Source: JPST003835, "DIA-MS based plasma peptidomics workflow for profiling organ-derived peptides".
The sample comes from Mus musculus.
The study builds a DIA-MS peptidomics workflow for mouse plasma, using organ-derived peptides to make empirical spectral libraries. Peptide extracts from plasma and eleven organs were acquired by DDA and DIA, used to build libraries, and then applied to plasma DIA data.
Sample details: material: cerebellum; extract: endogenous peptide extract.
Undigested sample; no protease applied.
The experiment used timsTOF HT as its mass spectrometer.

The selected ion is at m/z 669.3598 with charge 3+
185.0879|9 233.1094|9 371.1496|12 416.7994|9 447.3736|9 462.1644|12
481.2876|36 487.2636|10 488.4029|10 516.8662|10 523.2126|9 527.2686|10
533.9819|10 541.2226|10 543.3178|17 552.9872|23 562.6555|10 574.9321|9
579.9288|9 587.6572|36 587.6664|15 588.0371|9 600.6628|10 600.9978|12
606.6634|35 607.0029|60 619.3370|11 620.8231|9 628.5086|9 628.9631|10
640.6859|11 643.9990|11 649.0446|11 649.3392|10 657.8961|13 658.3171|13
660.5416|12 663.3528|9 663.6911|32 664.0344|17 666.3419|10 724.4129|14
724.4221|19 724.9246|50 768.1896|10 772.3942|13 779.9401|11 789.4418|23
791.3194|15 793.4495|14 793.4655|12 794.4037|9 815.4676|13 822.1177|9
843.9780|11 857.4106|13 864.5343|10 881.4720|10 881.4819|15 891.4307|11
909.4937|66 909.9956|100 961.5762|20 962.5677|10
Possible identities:
1. STGPSEPGGFKPPPKPVIVD: fairly high, 90%
Modifications: none
Formula: C92H144N22O28
Explained intensity: 44%
Backbone bonds with an ion: 6 of 19
Taxon: Mus musculus
Measured neutral mass: 2005.058 Da
Order taken from the database: S1-T2, P4-E6, P7-K11, P13-I18, V19-D20
Peak identities: 233.1094 = y2 | 864.5343 = y8 | 961.5762 = y9 | 481.2876 = y9^2+ | 724.4221 = y14^2+ | 587.6572 = y17^3+ | 909.4937 = y18^2+ | 606.6634 = y18^3+ | 779.9401 = y15-18^2+ | 541.2226 = b6-18 | 772.3942 = b16-18^2+ | 663.3528 = precursor-18^3+ | 663.6911 = precursor-17^3+ | 487.2636 = internal-PGGFK | 607.0029 = y18^3+ isotope | 909.9956 = y18^2+ isotope